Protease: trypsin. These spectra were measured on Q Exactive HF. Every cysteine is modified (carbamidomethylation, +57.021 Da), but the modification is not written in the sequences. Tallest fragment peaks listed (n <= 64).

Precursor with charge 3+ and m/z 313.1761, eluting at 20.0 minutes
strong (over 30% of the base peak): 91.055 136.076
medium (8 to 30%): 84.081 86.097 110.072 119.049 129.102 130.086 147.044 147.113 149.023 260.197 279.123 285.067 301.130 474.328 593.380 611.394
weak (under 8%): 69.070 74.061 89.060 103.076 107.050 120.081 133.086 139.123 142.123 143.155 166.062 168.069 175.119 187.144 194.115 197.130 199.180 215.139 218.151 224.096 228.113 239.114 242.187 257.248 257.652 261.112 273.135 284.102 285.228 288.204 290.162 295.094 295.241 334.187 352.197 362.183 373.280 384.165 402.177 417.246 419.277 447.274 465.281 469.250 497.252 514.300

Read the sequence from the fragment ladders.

Precursor: m/z 313.1761; charge: 3+; neutral mass: 936.506 Da.

y ladder (C-terminus first), start = water + proton (19.018):
y1 147.113: +128.095 = K
y2 260.197: +113.084 = L/I
y3 373.280: +113.083 = L/I
y4 474.328: +101.048 = T
y5 611.394: +137.066 = H
From the final y ion to the full peptide (MH+): 326.12 = perhaps Y + Y

What the steps support is <326.12>HTLLK; they leave the rest open. Mass does not tell L from I, so L stands for either.

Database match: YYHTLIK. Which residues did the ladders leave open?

YY accounts for the 326.12 gap (calc. 326.127).
Calculated mass 936.507 Da; observed 936.506 Da.

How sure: near certain, 99%
Explained peaks: 147.113 = y1, 74.061 = y1(2+), 260.197 = y2, 373.280 = y3, 187.144 = y3(2+), 474.328 = y4, 611.394 = y5, 129.102 = y1-18, 130.086 = y1-17, 242.187 = y2-18, 593.380 = y5-18, 197.130 = internal TL-18, 215.139 = internal TL, 239.114 = internal HT, 273.135 = internal YH-28, 301.130 = internal YH, 334.187 = internal HTL-18, 352.197 = internal HTL, 384.165 = internal YHT-18, 402.177 = internal YHT, 465.281 = internal HTLI, 84.081 = K-17 immonium, 86.097 = L/I immonium, 110.072 = H immonium, 136.076 = Y immonium